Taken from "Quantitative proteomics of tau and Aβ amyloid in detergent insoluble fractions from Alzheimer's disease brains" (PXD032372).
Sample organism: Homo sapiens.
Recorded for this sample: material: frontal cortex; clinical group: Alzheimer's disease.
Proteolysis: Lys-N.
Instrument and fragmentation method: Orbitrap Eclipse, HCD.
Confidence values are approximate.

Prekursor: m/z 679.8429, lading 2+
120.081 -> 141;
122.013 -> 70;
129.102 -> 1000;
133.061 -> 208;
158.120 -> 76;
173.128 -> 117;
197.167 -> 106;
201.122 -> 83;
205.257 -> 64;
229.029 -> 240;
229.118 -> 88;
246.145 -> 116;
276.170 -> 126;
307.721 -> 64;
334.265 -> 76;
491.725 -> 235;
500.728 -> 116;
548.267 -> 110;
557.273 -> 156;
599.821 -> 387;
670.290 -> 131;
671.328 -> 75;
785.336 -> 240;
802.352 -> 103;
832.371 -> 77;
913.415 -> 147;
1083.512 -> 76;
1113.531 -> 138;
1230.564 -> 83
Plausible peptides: {"KFC[+57.0215]YADKSLLN": "very strong, 99%"}
PTMs: carbamidomethylation on C3; Chemical formula: C61H95N15O18S; Share of listed intensity explained: 51%; From protein: Delta-1-pyrroline-5-carboxylate dehydrogenase, mitochondrial (ALDH4A1, P30038); Species: Homo sapiens
Peak annotations: 133.061 -> y1 | 246.145 -> y2 | 1083.512 -> y9 | 1230.564 -> y10 | 276.170 -> b2 | 670.290 -> b5 | 785.336 -> b6 | 913.415 -> b7 | 500.728 -> b8²⁺ | 1113.531 -> b9 | 557.273 -> b9²⁺ | 229.118 -> y2-NH3 | 491.725 -> b8-H2O²⁺ | 548.267 -> b9-H2O²⁺ | 671.328 -> precursor-NH3²⁺ | 173.128 -> internal-SL-CO | 201.122 -> internal-SL | 120.081 -> imm. F